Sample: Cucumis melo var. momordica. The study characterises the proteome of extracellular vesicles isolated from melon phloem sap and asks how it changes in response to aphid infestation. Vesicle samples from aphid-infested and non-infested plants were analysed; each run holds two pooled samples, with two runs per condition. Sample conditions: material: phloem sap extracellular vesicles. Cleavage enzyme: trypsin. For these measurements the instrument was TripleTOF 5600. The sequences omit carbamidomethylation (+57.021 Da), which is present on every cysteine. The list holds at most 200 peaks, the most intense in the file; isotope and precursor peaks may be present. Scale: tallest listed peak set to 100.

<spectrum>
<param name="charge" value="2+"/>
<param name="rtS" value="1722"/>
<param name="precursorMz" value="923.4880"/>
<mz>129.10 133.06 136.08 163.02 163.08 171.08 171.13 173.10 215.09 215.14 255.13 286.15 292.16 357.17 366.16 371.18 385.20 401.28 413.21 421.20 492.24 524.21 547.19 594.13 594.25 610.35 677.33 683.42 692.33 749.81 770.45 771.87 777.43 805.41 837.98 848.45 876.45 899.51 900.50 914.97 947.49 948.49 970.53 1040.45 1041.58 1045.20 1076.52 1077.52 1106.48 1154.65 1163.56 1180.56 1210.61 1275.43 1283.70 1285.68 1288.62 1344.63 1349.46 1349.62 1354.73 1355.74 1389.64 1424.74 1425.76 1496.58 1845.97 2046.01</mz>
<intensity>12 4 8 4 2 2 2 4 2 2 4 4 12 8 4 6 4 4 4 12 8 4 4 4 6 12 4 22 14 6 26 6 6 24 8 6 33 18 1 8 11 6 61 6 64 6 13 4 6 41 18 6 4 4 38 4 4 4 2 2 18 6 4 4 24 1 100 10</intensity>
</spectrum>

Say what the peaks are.
401.28: y3; 683.42: y6; 770.45: y7; 899.51: y8; 970.53: y9; 1041.58: y10; 1154.65: y11; 1283.70: y12; 1354.73: y13; 1425.76: y14; 292.16: b2; 421.20: b3; 492.24: b4; 692.33: b6; 805.41: b7; 876.45: b8; 947.49: b9; 1076.52: b10; 1163.56: b11; 848.45: a8; 914.97: parent-NH3++; 1845.97: parent; 136.08: Imm-Y; 900.50: y8 iso1; 948.49: b9 iso1; 1077.52: b10 iso1; 1355.74: y13 iso1

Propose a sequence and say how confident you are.
YKEAAELAAESPQGILR (prob. 0.99)

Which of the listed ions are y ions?
y3, y6, y7, y8, y9, y10, y11, y12, y13 and y14.

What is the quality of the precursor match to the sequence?
-1.0 ppm, based on a calculated m/z of 923.4889.